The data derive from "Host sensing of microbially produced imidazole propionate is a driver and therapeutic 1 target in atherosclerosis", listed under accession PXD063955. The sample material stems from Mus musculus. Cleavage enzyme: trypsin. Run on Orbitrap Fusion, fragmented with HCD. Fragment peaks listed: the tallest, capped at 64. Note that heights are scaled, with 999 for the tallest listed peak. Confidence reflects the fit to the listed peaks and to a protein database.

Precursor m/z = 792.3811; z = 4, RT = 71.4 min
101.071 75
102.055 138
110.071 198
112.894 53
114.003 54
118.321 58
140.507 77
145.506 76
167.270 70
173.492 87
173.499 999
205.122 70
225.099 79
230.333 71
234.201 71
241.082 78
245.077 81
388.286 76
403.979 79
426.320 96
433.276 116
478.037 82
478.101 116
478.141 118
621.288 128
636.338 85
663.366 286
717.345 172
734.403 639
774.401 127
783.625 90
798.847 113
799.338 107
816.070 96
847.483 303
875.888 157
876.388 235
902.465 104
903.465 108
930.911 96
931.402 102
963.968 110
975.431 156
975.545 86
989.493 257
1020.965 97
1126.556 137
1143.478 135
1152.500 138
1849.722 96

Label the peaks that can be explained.
y6: 774.401
y7 +Q: 902.465
y8 +S: 989.493
y9 +H: 1126.556
y10(2+) +D: 621.288
y14(2+): 875.888
y16(2+) +AQ: 975.431
b1 +(tmtpro)-Q: 433.276
b3 +TE: 663.366
b4 +A: 734.403
b5 +L: 847.483
b6 +Q: 975.545
b15(2+): 1020.965
y13-NH3(2+): 798.847
y15-H2O(2+): 930.911
y15-NH3(2+): 931.402
int. HS: 225.099
int. ED: 245.077
imm Q: 101.071
imm E: 102.055
imm H: 110.071
y14(2+) M+1: 876.388
y7 M+1: 903.465

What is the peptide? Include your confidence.
(tmtpro)-QTEALQNQAQHQEDDHSQVEELER
Confidence: 99%
Other possibilities: none found